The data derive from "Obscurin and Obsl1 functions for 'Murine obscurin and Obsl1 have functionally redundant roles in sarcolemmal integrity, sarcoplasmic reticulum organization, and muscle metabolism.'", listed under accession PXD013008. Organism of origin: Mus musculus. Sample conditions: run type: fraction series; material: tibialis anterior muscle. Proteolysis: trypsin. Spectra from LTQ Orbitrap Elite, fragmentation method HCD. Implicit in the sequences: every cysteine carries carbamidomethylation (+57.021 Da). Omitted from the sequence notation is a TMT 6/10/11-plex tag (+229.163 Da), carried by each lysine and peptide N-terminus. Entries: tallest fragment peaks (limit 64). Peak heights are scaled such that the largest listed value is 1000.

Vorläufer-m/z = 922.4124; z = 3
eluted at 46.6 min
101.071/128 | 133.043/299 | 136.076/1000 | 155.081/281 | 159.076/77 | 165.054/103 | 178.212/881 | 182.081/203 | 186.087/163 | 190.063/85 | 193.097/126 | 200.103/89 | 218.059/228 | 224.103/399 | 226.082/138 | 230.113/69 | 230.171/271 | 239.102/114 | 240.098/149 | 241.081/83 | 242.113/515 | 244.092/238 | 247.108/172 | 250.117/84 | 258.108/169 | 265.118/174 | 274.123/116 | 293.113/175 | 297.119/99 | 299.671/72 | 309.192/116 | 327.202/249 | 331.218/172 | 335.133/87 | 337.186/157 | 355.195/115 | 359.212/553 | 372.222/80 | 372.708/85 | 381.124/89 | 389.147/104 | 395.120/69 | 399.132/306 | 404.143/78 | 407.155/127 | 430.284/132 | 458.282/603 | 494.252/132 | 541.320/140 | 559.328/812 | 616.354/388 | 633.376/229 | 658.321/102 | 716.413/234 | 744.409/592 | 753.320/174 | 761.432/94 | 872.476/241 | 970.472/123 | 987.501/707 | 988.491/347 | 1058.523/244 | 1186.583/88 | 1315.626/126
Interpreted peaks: 182.081 = y1, 239.102 = y2, 399.132 = y3, 753.320 = y7, 359.212 = b1, 458.282 = b2, 559.328 = b3, 616.354 = b4, 744.409 = b5, 872.476 = b6, 987.501 = b7, 1058.523 = b8, 1186.583 = b9, 1315.626 = b10, 381.124 = y3-H2O, 541.320 = b3-H2O, 970.472 = b7-NH3, 331.218 = a1, 430.284 = a2, 716.413 = a5, 155.081 = int(PG), 159.076 = int(TG), 186.087 = int(GQ), 190.063 = int(CG-CO), 200.103 = int(AQ), 218.059 = int(CG), 224.103 = int(PGS-H2O), 230.113 = int(QE-CO), 240.098 = int(QE-H2O), 242.113 = int(PGS), 244.092 = int(QD), 258.108 = int(QE), 265.118 = int(EY-CO), 274.123 = int(LC), 293.113 = int(EY), 355.195 = int(PGSL), 389.147 = int(YEN-H2O), 407.155 = int(YEN), 101.071 = Q immonium, 133.043 = C(cam) immonium, 136.076 = Y immonium, 230.171 = tag ion
Interpretation: EVTGQQDAQEYENYQPGSLCGY [99%]
Mods: only the fixed ones
Formula: C115[13C]4H174N29[15N]O44S
Calculated monoisotopic mass: 2764.2125 Da
Matched intensity: 75%
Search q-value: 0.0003
Protein match: Histidine-rich calcium-binding protein (Hrc, Q9WVE4)
Position in protein: 647-668
Species: Mus musculus
Precursor neutral mass: 2764.215 Da